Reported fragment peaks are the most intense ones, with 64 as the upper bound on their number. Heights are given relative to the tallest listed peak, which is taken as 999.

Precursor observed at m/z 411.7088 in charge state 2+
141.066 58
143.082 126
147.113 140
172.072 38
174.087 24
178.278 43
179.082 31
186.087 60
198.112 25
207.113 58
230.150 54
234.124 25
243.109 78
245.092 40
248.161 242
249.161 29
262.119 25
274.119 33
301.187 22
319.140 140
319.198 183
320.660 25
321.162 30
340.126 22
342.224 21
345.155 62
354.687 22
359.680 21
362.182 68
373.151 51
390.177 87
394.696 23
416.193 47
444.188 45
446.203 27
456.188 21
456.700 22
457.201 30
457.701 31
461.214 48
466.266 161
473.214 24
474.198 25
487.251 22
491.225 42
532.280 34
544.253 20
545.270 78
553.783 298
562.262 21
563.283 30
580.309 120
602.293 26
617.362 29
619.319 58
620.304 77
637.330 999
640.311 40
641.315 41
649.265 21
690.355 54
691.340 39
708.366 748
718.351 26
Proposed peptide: [Carbamyl]-AAGNFATK, probability 0.85
Mods: carbamylation on the N-terminus | Molecular formula: C35H55N11O12 | Calculated mass: 821.4032 Da | Precursor mass error: -0.1 ppm | Intensity explained: 66% | Bonds covered: 7 of 7 | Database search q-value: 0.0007 | Neutral mass: 821.403 Da | Stretches of unproven order: none
Fragment matches:
147.113,y1
248.161,y2
319.198,y3
466.266,y4
580.309,y5
637.330,y6
708.366,y7
354.687,y7++
186.087,b2
243.109,b3
230.150,y2-H2O
301.187,y3-H2O
563.283,y5-NH3
619.319,y6-H2O
620.304,y6-NH3
690.355,y7-H2O
691.340,y7-NH3
340.126,b4-NH3
172.072,GN internal
234.124,NF-CO internal
262.119,NF internal
319.140,GNF internal
390.177,AGNF internal

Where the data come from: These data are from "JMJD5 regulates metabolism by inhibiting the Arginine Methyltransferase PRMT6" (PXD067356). Organisms in this study: Homo sapiens and Mus musculus. Peptides were produced with trypsin as the protease. These are HCD spectra acquired on Orbitrap Fusion Lumos.